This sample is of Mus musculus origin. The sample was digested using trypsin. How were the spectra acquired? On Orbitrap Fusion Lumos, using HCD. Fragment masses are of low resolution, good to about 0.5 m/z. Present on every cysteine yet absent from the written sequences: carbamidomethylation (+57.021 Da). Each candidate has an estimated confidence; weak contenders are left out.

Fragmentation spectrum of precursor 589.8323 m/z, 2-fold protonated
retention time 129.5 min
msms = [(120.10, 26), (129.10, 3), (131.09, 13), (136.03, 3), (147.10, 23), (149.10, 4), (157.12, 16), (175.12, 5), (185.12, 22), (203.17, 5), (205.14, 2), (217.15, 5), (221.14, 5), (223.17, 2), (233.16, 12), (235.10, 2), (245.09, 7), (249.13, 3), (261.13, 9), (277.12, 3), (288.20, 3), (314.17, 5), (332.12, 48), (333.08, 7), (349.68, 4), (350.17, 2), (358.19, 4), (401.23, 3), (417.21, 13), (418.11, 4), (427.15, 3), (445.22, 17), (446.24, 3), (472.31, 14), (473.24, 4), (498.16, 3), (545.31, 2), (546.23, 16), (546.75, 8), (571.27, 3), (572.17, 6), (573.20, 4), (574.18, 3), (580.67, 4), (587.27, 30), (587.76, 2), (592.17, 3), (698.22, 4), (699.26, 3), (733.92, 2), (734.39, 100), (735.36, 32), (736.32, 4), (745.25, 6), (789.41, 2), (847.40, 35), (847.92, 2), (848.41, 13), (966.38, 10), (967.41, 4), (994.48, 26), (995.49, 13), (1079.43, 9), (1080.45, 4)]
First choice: SPFIFN(+0.98)AIIR
Confidence: high, 99%
Elemental formula: C57H87N13O14 | Precursor mass error: +0.4 ppm | Bonds covered: 9 of 9 | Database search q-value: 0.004 | Protein match: 3 beta-hydroxysteroid dehydrogenase/Delta 5-->4-isomerase type 1 (Hsd3b1, P24815) | Protein's organism: Mus musculus | Precursor neutral mass: 1177.650 Da | Residues whose order the peaks leave open: none
Labelled peaks:
175.12: y1+
288.20: y2+
401.23: y3+
472.31: y4+
587.27: y5+
734.39: y6+
847.40: y7+
994.48: y8+
546.23: y9++
185.12: b2+
332.12: b3+
445.22: b4+
592.17: b5+
314.17: b3-H2O+
427.15: b4-H2O+
417.21: a4+
157.12: y1-H2O+ or a2+
120.10: imm. F
446.24: b4+ M+1
473.24: y4+ M+1
735.36: y6+ M+1
995.49: y8+ M+1